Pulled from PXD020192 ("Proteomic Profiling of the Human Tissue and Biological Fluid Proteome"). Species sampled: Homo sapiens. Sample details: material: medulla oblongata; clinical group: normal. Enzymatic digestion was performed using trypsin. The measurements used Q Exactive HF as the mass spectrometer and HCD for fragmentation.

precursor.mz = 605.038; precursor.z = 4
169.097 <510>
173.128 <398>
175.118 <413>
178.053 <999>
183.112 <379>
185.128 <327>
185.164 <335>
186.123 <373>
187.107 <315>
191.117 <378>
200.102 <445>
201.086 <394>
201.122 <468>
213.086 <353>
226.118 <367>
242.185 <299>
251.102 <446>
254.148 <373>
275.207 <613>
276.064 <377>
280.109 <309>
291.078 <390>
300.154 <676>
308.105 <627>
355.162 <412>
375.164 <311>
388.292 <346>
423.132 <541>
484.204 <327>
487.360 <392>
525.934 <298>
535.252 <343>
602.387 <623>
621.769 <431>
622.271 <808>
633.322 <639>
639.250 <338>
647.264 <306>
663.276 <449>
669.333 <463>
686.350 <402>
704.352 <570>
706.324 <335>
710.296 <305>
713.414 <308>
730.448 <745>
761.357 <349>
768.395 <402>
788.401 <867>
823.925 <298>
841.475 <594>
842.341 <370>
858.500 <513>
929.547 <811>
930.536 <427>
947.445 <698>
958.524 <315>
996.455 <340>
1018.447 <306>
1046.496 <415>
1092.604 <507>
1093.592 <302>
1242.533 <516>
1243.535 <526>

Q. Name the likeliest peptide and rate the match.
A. FC[+57.0215]DYGKAPGAEEYAQQDVLKK
Posterior probability: 90%

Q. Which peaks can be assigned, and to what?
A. 788.40 y(14)++; 929.55 y(8)+; 730.45 y(6)+; 308.11 b(2)+; 602.39 y(5)+; 275.21 y(2)+; 841.48 y(7)-NH3+; 423.13 b(3)+; 858.50 y(7)+; 1092.60 y(9)+; 663.28 b(12)++; 355.16 int(PGAE); 487.36 y(4)+; 842.34 b(7)+; 226.12 int(APG); 388.29 y(3)+; 484.20 int(PGAEE); 280.11 a(2)+; 713.41 y(6)-NH3+; 647.26 int(PGAEEY); 525.93 y(14)+++; 823.93 y(15)++

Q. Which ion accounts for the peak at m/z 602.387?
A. m/z 602.387 is due to y(5)+, that is, the last 5 residues (DVLKK), charge 1+.

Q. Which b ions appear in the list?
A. b2, b3, b7 and b12.